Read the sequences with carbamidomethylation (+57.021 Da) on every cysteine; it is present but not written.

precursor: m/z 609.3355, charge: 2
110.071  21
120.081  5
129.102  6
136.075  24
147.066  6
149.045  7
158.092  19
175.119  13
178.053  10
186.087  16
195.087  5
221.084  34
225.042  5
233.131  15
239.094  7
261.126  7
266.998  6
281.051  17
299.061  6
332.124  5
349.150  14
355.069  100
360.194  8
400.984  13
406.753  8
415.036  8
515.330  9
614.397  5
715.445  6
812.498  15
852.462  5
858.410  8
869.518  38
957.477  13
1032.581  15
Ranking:
* NAYGPTVVQLR | almost certain, 99%
Mods: none | Molecular formula: C54H88N16O16 | Precursor mass error: +0.0 ppm | Explained intensity: 38% | Backbone bonds with an ion: 7 of 10 | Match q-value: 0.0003 | Neutral mass: 1216.656 Da
What each peak is:
110.071  21 <unknown>
120.081  5 <unknown>
129.102  6 <unknown>
136.075  24 <Imm-Y>
147.066  6 <unknown>
149.045  7 <unknown>
158.092  19 <a2>
175.119  13 <y1>
178.053  10 <unknown>
186.087  16 <b2>
195.087  5 <unknown>
221.084  34 <unknown>
225.042  5 <unknown>
233.131  15 <unknown>
239.094  7 <unknown>
261.126  7 <unknown>
266.998  6 <unknown>
281.051  17 <unknown>
299.061  6 <unknown>
332.124  5 <b3-NH3>
349.150  14 <b3>
355.069  100 <unknown>
360.194  8 <unknown>
400.984  13 <unknown>
406.753  8 <y7++>
415.036  8 <unknown>
515.330  9 <y4>
614.397  5 <y5>
715.445  6 <y6>
812.498  15 <y7>
852.462  5 <unknown>
858.410  8 <unknown>
869.518  38 <y8>
957.477  13 <unknown>
1032.581  15 <y9>

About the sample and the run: Metaproteomic analysis of biological traces recovered from historical garments to identify proteins from humans, microbes and other organisms. Thirteen textile samples were analysed. Conditions of this sample: material: biological traces on historical clothing; extract: SDS-PAGE single band, trypsin digest. Protease: trypsin. Tandem mass spectra were obtained on Orbitrap Astral.